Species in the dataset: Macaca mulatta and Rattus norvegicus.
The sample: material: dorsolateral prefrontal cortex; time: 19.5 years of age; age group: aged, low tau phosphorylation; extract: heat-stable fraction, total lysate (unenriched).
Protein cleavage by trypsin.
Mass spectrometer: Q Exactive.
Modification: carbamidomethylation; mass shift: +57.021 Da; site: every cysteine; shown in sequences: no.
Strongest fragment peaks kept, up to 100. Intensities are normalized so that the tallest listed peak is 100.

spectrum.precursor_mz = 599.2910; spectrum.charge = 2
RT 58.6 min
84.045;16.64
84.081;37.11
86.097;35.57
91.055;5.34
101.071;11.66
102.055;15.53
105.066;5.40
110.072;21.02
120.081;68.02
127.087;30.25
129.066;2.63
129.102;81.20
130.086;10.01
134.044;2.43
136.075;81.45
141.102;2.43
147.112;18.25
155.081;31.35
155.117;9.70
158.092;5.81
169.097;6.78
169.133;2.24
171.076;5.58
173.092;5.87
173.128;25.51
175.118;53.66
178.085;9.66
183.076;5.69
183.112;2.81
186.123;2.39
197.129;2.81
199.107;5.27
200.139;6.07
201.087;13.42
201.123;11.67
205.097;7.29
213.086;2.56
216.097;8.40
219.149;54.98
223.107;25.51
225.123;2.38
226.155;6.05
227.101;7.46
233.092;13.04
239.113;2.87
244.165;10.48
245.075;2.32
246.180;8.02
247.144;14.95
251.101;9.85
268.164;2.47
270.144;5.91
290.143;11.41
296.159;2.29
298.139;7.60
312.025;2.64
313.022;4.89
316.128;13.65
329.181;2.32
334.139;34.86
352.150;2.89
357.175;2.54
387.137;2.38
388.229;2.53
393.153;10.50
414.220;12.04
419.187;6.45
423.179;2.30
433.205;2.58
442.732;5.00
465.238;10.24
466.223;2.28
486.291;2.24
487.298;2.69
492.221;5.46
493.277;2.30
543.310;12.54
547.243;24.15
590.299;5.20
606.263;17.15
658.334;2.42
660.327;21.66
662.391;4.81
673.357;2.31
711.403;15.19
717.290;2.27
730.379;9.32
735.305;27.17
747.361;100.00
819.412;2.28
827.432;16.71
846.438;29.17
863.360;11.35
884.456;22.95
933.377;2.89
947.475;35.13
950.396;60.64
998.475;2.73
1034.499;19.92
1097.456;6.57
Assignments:
mz,ion
175.118,y1 +R
290.143,y2 +D
419.187,y3 +E
547.243,y4 +Q
660.327,y5 +L
747.361,y6 +S
846.438,y7 +V
947.475,y8 +T
1034.499,y9 +S
251.101,b2 +YS
352.150,b3 +T
158.092,y1-NH3
465.238,y8-H2O(2+)
233.092,b2-H2O
334.139,b3-H2O
433.205,b4-H2O
223.107,a2
329.181,SLQ internal
84.045,imm. E-H2O
86.097,imm. L/I
101.071,imm. Q
102.055,imm. E
136.075,imm. Y
Leading candidate: YSTVSLQEDR [high]
Modifications: none; Molecular formula: C50H80N14O20; Precursor mass error: +0.1 ppm; Matched intensity: 39%; Cleavages seen: 9 of 9; Neutral mass: 1196.567 Da; Order taken from the database: none